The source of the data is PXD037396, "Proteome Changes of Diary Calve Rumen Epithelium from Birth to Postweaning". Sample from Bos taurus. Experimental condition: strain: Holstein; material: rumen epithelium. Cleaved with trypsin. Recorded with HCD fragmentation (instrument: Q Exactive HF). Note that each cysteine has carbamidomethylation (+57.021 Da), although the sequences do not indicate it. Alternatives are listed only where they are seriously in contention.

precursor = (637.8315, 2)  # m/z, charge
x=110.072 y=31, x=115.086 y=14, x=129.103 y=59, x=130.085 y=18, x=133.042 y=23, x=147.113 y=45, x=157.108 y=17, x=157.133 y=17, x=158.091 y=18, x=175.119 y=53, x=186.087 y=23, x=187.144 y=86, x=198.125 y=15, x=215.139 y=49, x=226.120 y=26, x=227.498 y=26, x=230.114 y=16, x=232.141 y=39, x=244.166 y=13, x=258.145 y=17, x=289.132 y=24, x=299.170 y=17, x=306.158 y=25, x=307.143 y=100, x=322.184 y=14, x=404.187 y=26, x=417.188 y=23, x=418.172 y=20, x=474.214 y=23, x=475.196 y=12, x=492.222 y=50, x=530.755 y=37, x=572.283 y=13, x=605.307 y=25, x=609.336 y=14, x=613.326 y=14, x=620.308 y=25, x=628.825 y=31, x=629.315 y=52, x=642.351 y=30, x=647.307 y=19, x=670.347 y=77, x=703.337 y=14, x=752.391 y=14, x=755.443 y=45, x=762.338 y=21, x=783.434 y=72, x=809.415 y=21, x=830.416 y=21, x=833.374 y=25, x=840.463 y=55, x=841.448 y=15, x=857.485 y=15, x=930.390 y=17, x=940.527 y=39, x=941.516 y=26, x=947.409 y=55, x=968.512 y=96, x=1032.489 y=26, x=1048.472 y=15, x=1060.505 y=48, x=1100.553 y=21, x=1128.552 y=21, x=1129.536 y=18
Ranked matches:
* RPSETVIGQCK, probability 99%
PTMs: only the fixed ones; Elemental formula: C52H91N17O18S; Monoisotopic mass: 1273.6449 Da; Precursor mass error: +2.8 ppm; Intensity explained: 48%; Cleavages seen: 5 of 10; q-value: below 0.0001
Assignments:
  129.10 y(1)-H2O
  130.09 y(1)-NH3
  133.04 imm C(cam)
  147.11 y(1)
  289.13 y(2)-H2O
  299.17 int(IGQ)
  307.14 y(2)
  417.19 y(3)-H2O
  418.17 y(3)-NH3
  474.21 y(4)-H2O
  475.20 y(4)-NH3
  492.22 y(4)
  605.31 y(5)
  628.83 prec-H2O++
  629.32 prec-NH3++
  642.35 a(6)
  670.35 b(6)
  755.44 a(7)
  783.43 b(7)
  840.46 b(8)
  968.51 b(9)
  1100.55 a(10)
  1128.55 b(10)